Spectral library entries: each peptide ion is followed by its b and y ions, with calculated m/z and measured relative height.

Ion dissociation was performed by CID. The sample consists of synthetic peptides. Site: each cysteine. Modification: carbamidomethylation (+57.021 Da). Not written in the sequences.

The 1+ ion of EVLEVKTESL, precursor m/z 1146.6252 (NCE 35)
1017.583 8 y9+
1015.531 55 b9+
928.499 100 b8+
918.514 12 y8+
805.430 12 y7+
799.456 42 b7+
698.408 7 b6+
676.388 26 y6+
577.319 41 y5+
570.313 29 b5+
471.245 19 b4+
449.224 3 y4+
348.177 2 y3+
342.202 7 b3+

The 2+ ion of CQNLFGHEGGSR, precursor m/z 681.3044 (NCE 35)
1187.490 3 b11+
1100.458 1 b10+
1073.512 10 y10+
1043.436 1 b9+
986.415 8 b8+
959.469 4 y9+
857.372 3 b7+
846.385 27 y8+
720.313 1 b6+
699.317 22 y7+
663.292 100 b5+
642.295 9 y6+
601.289 3 y11++
594.249 2 b11++
550.733 4 b10++
537.260 5 y10++
522.222 1 b9++
516.224 9 b4+
505.237 13 y5+
480.238 2 y9++
429.190 2 b7++
423.696 1 y8++
403.139 7 b3+
376.194 7 y4+
350.162 2 y7++
319.172 1 y3+
289.096 5 b2+
262.151 1 y2+

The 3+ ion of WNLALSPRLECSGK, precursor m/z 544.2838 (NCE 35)
1146.594 1 y10+
1033.510 1 y9+
946.477 1 y8+
938.521 1 b8+
782.420 1 b7+
742.869 11 b13++
722.882 26 y13++
714.359 12 b12++
685.367 5 b6+
665.861 100 y12++
609.319 76 y11++
598.335 2 b5+
590.827 1 b10++
573.800 39 y10++
526.306 13 b9++
517.258 28 y9++
485.251 6 b4+
473.742 18 y8++
469.764 13 b8++
451.197 5 y4+
425.216 2 y7++
414.214 7 b3+
301.130 14 b2+
291.166 1 y3+
226.102 1 y4++
204.134 1 y2+

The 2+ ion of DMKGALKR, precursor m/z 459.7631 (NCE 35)
803.492 1 y7+
744.407 7 b7+
672.452 12 y6+
616.312 5 b6+
544.357 56 y5+
503.228 2 b5+
487.335 5 y4+
432.191 57 b4+
416.298 10 y3+
402.250 100 y7++
375.170 3 b3+
372.707 1 b7++
336.729 35 y6++
303.214 3 y2+
272.682 1 y5++
252.118 1 b5++
247.075 1 b2+
244.171 1 y4++
175.119 9 y1+

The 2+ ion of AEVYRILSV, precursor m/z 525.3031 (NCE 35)
978.562 1 y8+
932.520 11 b8+
849.519 32 y7+
845.488 100 b7+
750.451 24 y6+
732.404 15 b6+
619.320 8 b5+
587.388 8 y5+
489.785 1 y8++
466.764 41 b8++
463.219 3 b4+
431.286 5 y4+
425.263 12 y7++
423.248 11 b7++
366.706 2 b6++
318.202 5 y3+
310.164 1 b5++
300.155 8 b3+
294.197 1 y5++
205.118 46 y2+
201.087 18 b2+

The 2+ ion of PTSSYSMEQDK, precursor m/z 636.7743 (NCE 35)
1175.489 27 y10+
1126.436 9 b10+
1074.441 100 y9+
1011.409 3 b9+
987.409 25 y8+
900.377 29 y7+
883.350 5 b8+
754.308 2 b7+
737.313 55 y6+
650.281 13 y5+
623.267 3 b6+
588.248 3 y10++
536.235 6 b5+
519.241 14 y4+
494.208 1 y8++
450.692 2 y7++
390.198 6 y3+
373.172 8 b4+
369.160 1 y6++
286.140 3 b3+
262.140 4 y2+
199.108 8 b2+

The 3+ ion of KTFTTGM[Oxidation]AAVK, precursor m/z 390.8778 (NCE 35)
925.445 2 b9+
854.408 1 b8+
794.408 1 y8+
783.371 2 b7+
693.360 15 y7+
636.335 14 b6+
592.312 100 y6+
579.314 26 b5+
535.291 45 y5+
521.766 29 y10++
512.760 92 b10++
478.266 40 b4+
471.242 28 y9++
463.226 39 b9++
427.707 25 b8++
397.707 10 y8++
392.189 1 b7++
388.255 1 y4+
377.218 18 b3+
347.184 56 y7++
318.671 9 b6++
317.218 20 y3+
296.660 57 y6++
290.160 12 b5++
268.149 15 y5++
246.181 23 y2+
239.637 8 b4++
230.150 9 b2+
194.631 2 y4++
189.113 1 b3++
159.113 8 y3++
147.113 28 y1+

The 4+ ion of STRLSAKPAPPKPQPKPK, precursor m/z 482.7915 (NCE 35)
1087.662 1 y10+
1016.625 1 y9+
1009.579 1 b10+
919.572 1 y8+
912.526 3 b9+
842.996 1 b16++
841.489 1 b8+
822.520 1 y7+
792.485 1 y15++
744.436 67 b7+
730.423 2 b14++
694.425 9 y6+
692.427 1 y13++
666.393 2 b13++
656.909 1 y12++
617.867 44 b12++
616.341 66 b6+
614.375 1 y17+++
597.372 1 y5+
592.861 98 y11++
580.693 2 y16+++
562.333 24 b16+++
553.819 5 b11++
545.304 9 b5+
544.335 12 y10++
508.816 100 y9++
505.293 6 b10++
469.313 14 y4+
461.954 3 y13+++
460.290 4 y8++
458.272 6 b4+
456.767 29 b9++
438.275 3 y12+++
421.248 11 b8++
412.247 8 b12+++
395.577 72 y11+++
372.722 12 b7++
369.549 2 b11+++
347.716 9 y6++
345.188 3 b3+
339.547 16 y9+++
337.198 5 b10+++
308.674 1 b6++
307.196 1 y8+++
304.847 1 b9+++
299.190 1 y5++
281.168 1 b8+++
273.156 1 b5++
244.166 4 y2+
235.160 1 y4++
232.146 1 y6+++
199.795 3 y5+++
189.087 1 b2+
173.098 1 b3++
157.109 1 y4+++
147.113 1 y1+

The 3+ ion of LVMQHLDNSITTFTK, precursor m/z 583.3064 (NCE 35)
1276.653 1 y11+
1151.588 1 b10+
1139.594 1 y10+
1038.504 5 b9+
1026.510 1 y9+
951.472 1 b8+
911.483 3 y8+
837.429 3 b7+
817.914 18 y14++
801.403 3 b14++
797.440 4 y7+
768.380 100 y13++
750.879 5 b13++
722.402 2 b6+
710.408 11 y6+
702.859 7 y12++
677.345 2 b12++
638.830 8 y11++
626.821 3 b11++
609.318 2 b5+
597.324 33 y5+
576.298 2 b10++
519.755 16 b9++
513.759 2 y9++
496.277 5 y4+
476.239 3 b8++
472.259 1 b4+
456.245 2 y8++
419.218 3 b7++
399.224 1 y7++
395.229 2 y3+
361.705 1 b6++
355.708 2 y6++
344.200 1 b3+
305.163 1 b5++
299.166 1 y5++
248.160 2 y2+
213.160 10 b2+
198.118 1 y3++

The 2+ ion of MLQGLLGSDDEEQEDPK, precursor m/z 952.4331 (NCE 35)
1772.818 1 y16+
1757.753 1 b16+
1660.701 27 b15+
1659.734 1 y15+
1545.674 6 b14+
1531.676 15 y14+
1474.654 3 y13+
1416.631 7 b13+
1361.570 42 y12+
1288.573 6 b12+
1248.486 100 y11+
1191.465 25 y10+
1159.530 2 b11+
1104.433 16 y9+
1030.487 3 b10+
989.406 8 y8+
915.460 5 b9+
886.913 2 y16++
874.379 5 y7+
830.371 20 y15++
800.433 4 b8+
766.342 1 y14++
745.336 5 y6+
737.831 1 y13++
713.401 6 b7+
681.289 1 y12++
656.380 18 b6+
616.294 4 y5+
543.296 9 b5+
495.207 1 y8++
488.235 2 y4+
430.212 2 b4+
373.190 2 b3+
359.193 3 y3+

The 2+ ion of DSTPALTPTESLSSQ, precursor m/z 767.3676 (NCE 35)
1387.659 31 b14+
1331.669 1 y13+
1300.627 6 b13+
1230.621 10 y12+
1213.595 6 b12+
1133.568 1 y11+
1100.511 4 b11+
1062.531 9 y10+
1013.479 7 b10+
949.447 100 y9+
884.436 4 b9+
848.400 94 y8+
783.388 4 b8+
751.347 11 y7+
686.336 48 b7+
650.299 19 y6+
585.288 45 b6+
521.257 7 y5+
472.204 5 b5+
434.225 2 y4+
401.167 1 b4+
321.140 3 y3+
304.114 1 b3+
234.108 2 y2+

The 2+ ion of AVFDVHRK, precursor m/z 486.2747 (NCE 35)
900.505 1 y7+
825.437 18 b7+
801.437 31 y6+
669.336 6 b6+
654.368 22 y5+
539.341 29 y4+
532.277 3 b5+
450.756 15 y7++
440.273 23 y3+
433.208 14 b4+
413.222 5 b7++
401.222 100 y6++
335.171 1 b6++
327.688 6 y5++
318.181 3 b3+
303.214 7 y2+
270.174 10 y4++
171.113 8 b2+
147.113 4 y1+